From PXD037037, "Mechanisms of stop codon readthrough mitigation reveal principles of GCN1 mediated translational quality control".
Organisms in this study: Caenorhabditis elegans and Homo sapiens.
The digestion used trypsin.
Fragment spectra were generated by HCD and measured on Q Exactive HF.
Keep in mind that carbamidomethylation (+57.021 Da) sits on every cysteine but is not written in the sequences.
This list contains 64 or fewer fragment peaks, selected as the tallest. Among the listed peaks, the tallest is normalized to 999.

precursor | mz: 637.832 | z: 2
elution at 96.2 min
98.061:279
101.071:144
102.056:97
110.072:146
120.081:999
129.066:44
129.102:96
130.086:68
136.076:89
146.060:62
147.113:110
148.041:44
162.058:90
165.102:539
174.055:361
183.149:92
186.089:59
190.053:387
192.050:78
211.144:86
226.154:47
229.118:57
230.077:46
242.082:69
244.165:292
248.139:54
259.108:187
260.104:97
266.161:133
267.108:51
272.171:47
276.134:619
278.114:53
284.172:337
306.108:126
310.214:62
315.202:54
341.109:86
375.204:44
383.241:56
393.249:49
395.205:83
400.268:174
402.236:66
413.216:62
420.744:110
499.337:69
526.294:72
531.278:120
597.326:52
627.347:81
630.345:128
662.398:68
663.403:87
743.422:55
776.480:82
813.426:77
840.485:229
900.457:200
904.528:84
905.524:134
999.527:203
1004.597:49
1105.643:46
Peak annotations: 147.113: y1; 284.172: y2; 413.216: y3; 526.294: y4; 627.347: y5; 813.426: y6; 900.457: y7; 999.527: y8; 276.134: b2; 375.204: b3; 129.102: y1-H2O; 130.086: y1-NH3; 266.161: y2-H2O; 395.205: y3-H2O; 259.108: b2-NH3; 248.139: a2; 101.071: Imm-Q; 102.056: Imm-E; 110.072: Imm-H; 120.081: Imm-F
Ranking:
#1 FQVSWTLEHK [99%]
Modifications: none; Share of listed intensity explained: 43%; Bonds covered: 8 of 9; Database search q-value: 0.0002; Protein's organism: Caenorhabditis elegans; Observed mass: 1273.649 Da